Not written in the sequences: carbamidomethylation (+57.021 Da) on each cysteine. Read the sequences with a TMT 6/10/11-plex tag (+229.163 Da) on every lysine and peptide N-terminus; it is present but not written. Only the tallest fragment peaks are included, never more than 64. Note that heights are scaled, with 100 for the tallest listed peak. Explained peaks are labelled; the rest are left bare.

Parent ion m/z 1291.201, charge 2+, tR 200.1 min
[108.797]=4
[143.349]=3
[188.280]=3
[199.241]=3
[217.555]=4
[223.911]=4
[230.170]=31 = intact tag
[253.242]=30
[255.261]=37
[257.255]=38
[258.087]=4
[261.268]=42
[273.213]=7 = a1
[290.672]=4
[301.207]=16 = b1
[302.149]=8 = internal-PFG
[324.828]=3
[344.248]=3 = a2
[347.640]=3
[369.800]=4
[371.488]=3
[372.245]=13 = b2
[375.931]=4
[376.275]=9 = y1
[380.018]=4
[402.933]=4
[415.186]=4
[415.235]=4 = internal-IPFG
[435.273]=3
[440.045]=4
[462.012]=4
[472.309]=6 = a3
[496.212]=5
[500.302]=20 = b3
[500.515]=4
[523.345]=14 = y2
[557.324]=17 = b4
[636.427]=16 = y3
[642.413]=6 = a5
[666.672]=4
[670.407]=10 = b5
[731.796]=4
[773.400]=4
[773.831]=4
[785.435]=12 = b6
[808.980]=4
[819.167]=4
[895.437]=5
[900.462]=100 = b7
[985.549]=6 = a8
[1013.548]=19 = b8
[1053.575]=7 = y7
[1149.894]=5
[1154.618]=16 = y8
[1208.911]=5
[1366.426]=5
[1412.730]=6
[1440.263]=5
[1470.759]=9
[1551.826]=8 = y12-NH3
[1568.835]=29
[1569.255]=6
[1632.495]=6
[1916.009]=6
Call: AAQGIDDIPFGITSNTDIFK, 99%
PTMs: only the fixed ones; Monoisotopic mass: 2580.3841 Da; Bond coverage: 13 of 19; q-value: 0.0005; Precursor neutral mass: 2580.387 Da; Residues whose order the peaks leave open: P9-I12, S14-D17

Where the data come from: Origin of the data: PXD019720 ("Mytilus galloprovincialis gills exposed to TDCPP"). Species sampled: Mytilus galloprovincialis. Protease used: trypsin. Source instrument: LTQ Orbitrap Elite.